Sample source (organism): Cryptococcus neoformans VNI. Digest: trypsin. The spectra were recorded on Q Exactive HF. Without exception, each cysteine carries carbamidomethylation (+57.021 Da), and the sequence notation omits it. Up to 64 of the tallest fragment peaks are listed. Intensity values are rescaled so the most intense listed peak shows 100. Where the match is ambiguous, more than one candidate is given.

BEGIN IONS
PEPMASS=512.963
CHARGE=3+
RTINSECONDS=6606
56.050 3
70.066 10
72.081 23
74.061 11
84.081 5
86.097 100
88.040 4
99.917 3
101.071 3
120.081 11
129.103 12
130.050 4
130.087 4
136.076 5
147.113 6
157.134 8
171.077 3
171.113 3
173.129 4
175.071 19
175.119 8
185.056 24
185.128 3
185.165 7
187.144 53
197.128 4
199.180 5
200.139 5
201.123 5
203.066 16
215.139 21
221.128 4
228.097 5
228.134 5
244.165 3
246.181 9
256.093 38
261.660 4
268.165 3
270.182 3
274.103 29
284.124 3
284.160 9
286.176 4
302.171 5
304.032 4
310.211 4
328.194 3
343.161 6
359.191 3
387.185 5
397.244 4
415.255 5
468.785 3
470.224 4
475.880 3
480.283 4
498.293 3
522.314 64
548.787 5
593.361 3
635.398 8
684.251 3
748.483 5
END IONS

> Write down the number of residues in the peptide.
Residue count: 14.

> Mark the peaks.
175.119: y1
522.314: y4
261.660: y4++
635.398: y5
748.483: y6
468.785: y8++
203.066: b2
274.103: b3
387.185: b4
185.056: b2-H2O
256.093: b3-H2O
470.224: b5-H2O
88.040: a1
175.071: a2
359.191: a4
157.134: internal AL-CO
173.129: internal IS-CO
185.128: internal AL
187.144: internal LT-CO
197.128: internal LT-H2O
201.123: internal IS
215.139: internal LT
268.165: internal ALT-H2O
284.160: internal TIS-H2O
286.176: internal ALT
302.171: internal TIS
415.255: internal LTIS
70.066: immonium P
74.061: immonium T
86.097: immonium L/I

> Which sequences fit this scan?
#1 DSALTISTLIPHLR, almost certain, 99%

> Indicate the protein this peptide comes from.
glucan 1,4-alpha-glucosidase (CNAG_02283, J9VSG1), residues 130 to 143.

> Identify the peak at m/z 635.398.
m/z 635.398, ion y5, the last 5 residues (IPHLR), charge 1+.

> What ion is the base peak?
m/z 86.097 is labelled immonium L/I, which refers to the immonium ion of leucine or isoleucine.